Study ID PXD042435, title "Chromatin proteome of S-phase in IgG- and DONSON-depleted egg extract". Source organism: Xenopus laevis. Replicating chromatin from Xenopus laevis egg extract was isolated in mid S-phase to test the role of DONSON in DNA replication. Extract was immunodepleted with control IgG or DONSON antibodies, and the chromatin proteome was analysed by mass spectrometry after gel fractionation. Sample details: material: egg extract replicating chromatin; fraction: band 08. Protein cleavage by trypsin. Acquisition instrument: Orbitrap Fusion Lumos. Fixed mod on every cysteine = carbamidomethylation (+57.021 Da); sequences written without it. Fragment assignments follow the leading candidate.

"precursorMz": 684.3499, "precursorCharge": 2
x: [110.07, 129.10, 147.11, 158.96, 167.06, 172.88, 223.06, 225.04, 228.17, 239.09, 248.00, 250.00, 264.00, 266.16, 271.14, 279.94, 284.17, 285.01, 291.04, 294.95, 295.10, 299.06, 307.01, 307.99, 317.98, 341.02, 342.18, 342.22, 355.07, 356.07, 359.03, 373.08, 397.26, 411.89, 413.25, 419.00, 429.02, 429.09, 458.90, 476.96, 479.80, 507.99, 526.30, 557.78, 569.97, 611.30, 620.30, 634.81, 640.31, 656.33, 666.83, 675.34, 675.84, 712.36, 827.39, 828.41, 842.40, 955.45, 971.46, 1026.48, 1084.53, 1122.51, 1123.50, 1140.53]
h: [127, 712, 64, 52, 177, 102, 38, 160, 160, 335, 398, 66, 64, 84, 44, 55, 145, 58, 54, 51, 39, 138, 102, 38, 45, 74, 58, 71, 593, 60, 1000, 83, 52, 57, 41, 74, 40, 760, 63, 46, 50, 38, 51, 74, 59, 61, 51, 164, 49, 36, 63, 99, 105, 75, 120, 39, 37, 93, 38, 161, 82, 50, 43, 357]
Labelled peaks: {"y1 +K": 147.11, "y2 +H": 284.17, "y3 +L": 397.26, "y4 +E": 526.30, "y6 +AD": 712.36, "y7 +D": 827.39, "y8 +Q": 955.45, "y9 +A": 1026.48, "y10 +N": 1140.53, "y11(2+) +K": 634.81, "b2 +VK": 228.17, "b3 +N": 342.22, "b4 +A": 413.25, "b6 +QD": 656.33, "b8 +AD": 842.40, "b9 +E": 971.46, "b10 +L": 1084.53, "b11(2+) +H": 611.30, "y1-H2O": 129.10, "y2-H2O": 266.16, "y10-H2O": 1122.51, "y10-NH3": 1123.50, "prec-H2O(2+)": 675.34, "prec-NH3(2+)": 675.84, "imm(H)": 110.07}
Hits:
1. VKNAQDADELHK (confident)
Modifications: none
Molecular formula: C57H94N18O21
Bonds covered: 10 of 11
Source protein: Nuclear pore complex protein Nup50 (nup50.S, Q6DCU3)
Neutral mass: 1366.685 Da
Order not shown by the fragments: A7-D8